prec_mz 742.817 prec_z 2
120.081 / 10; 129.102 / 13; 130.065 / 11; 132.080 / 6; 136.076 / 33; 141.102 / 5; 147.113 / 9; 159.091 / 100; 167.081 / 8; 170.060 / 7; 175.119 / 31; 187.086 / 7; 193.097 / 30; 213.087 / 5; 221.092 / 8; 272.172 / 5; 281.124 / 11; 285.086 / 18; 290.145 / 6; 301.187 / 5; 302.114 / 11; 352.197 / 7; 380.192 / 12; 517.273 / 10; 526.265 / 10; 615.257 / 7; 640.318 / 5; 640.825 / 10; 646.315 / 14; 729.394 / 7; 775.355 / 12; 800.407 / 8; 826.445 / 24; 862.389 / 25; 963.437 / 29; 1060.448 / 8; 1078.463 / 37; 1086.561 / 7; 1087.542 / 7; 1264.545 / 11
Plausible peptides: {"GYWDTSEENLDR": "99%"}
Mods: none
Intensity explained: 62%
Bond coverage: 9 of 11
Source protein: CobN/magnesium chelatase domain-containing protein (PANT1444_LOCUS16358, A0A7S0F2E2)
Position in protein: 675-686
Species: Phaeocystis antarctica
Observed mass: 1483.619 Da
Peak identities: 136.076: imm Y, 159.091: imm W, 175.119: y1, 193.097: a2, 221.092: b2, 290.145: y2, 302.114: int. WD, 517.273: y4, 646.315: y5, 775.355: y6, 862.389: y7, 963.437: y8, 1060.448: y9-H2O, 1078.463: y9, 1264.545: y10

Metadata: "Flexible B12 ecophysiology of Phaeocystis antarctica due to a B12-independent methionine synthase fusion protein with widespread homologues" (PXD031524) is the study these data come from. The material is from Phaeocystis antarctica. The digest was prepared with trypsin. What were the spectra measured on? Q Exactive.